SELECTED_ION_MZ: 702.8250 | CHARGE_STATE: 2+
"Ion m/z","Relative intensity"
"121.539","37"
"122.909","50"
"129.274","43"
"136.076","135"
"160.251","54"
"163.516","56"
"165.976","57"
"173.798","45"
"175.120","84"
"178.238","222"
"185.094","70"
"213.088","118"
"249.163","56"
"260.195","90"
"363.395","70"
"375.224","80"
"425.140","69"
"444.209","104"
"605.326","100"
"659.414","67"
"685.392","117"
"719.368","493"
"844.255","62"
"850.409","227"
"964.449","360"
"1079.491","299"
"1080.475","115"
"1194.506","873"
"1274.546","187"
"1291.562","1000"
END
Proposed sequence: LPDDNMNSELTR
Conf.: near certain, 99%
Modified residues: none
Chemical formula: C56H93N17O23S
Matched intensity: 64%
Bond coverage: 7 of 11
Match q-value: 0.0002
Measured neutral mass: 1403.635 Da
Stretches of unproven order: S8-T11
Peak annotations: 175.120 = y_1+, 185.094 = internal PD-CO, 213.088 = internal PD, 444.209 = internal NSEL, 605.326 = y_5+, 719.368 = y_6+, 850.409 = y_7+, 964.449 = y_8+, 1194.506 = y_10+, 1291.562 = y_11+

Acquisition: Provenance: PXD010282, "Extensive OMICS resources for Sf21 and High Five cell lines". The study's record names Spodoptera frugiperda and Trichoplusia ni. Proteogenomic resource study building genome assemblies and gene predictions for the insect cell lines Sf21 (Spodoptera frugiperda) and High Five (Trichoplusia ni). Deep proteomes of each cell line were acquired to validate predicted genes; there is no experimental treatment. Experimental condition: strain: High Five; material: cells; extract: tryptic peptides, high pH reversed-phase prefractionated; method: MaxQuant Andromeda peak list, HCD FTMS. Peptides were produced with trypsin as the protease. Peaks come from MaxQuant's processed lists, in which most multiply charged fragments are given as 1+.